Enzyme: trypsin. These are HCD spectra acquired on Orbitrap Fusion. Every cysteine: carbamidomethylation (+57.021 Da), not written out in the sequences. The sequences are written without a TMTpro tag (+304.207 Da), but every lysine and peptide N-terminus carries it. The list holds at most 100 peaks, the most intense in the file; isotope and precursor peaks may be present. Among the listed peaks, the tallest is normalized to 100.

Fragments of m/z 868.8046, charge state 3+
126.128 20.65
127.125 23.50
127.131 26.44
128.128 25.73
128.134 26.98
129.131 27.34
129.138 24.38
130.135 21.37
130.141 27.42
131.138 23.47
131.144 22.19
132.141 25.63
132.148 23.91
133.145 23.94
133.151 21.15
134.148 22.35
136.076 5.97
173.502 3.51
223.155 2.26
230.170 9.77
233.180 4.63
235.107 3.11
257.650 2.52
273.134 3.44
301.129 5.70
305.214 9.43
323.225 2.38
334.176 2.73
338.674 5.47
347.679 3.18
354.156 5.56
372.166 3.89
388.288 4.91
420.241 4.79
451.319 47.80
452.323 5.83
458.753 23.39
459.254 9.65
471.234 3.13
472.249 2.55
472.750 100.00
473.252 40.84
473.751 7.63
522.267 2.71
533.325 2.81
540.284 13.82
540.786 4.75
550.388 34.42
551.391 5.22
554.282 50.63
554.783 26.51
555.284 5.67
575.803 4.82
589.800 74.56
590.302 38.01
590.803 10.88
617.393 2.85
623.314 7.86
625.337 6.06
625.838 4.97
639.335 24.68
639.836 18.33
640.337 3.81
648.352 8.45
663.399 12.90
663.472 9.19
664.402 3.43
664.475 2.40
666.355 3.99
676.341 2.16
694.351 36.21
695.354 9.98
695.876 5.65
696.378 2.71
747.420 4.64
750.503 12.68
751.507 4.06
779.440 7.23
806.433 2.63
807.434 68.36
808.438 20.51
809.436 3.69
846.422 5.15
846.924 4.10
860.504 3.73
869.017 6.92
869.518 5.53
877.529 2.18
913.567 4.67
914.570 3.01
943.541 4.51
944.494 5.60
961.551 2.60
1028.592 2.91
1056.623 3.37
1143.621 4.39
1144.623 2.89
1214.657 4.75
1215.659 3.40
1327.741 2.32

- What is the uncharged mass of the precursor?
  Neutral mass: 2603.392 Da; formula: (m/z − 1.00728) × 3.

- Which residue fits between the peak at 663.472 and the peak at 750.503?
  Spacing 87.031 -> serine (S), residue mass 87.032.

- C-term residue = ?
  Lysine, i.e. K.

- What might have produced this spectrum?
  GCTALHYAVLADDYSIVK (confidence 99%)

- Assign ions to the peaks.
  451.319 is y1+, 550.388 is y2+, 663.472 is y3+, 750.503 is y4+, 913.567 is y5+, 1028.592 is y6+, 1143.621 is y7+, 1214.657 is y8+, 1327.741 is y9+, 522.267 is b2+, 623.314 is b3+, 694.351 is b4+, 807.434 is b5+, 944.494 is b6+, 472.750 is b6++, 554.282 is b7++, 589.800 is b8++, 639.335 is b9++, 695.876 is b10++, 846.422 is b13++, 676.341 is b4-H2O+, 666.355 is a4+, 779.440 is a5+, 235.107 is internal YA, 273.134 is internal HY-CO, 301.129 is internal HY, 334.176 is internal YAV, 372.166 is internal HYA, 471.234 is internal HYAV, 136.076 is imm. Y, 305.214 is tag ion, 126.128 is tag reporter, 127.125 is tag reporter, 127.131 is tag reporter, 128.128 is tag reporter, 128.134 is tag reporter, 129.131 is tag reporter, 129.138 is tag reporter, 130.135 is tag reporter, 130.141 is tag reporter, 131.138 is tag reporter, 131.144 is tag reporter, 132.141 is tag reporter, 132.148 is tag reporter, 133.145 is tag reporter, 133.151 is tag reporter, 134.148 is tag reporter, 452.323 is y1+ isotope, 473.252 is b6++ isotope, 473.751 is b6++ 2nd isotope, 551.391 is y2+ isotope, 554.783 is b7++ isotope, 555.284 is b7++ 2nd isotope, 590.302 is b8++ isotope, 590.803 is b8++ 2nd isotope, 639.836 is b9++ isotope, 640.337 is b9++ 2nd isotope, 664.475 is y3+ isotope, 695.354 is b4+ isotope, 696.378 is b10++ isotope, 751.507 is y4+ isotope, 808.438 is b5+ isotope, 809.436 is b5+ 2nd isotope, 846.924 is b13++ isotope, 914.570 is y5+ isotope, 1144.623 is y7+ isotope, 1215.659 is y8+ isotope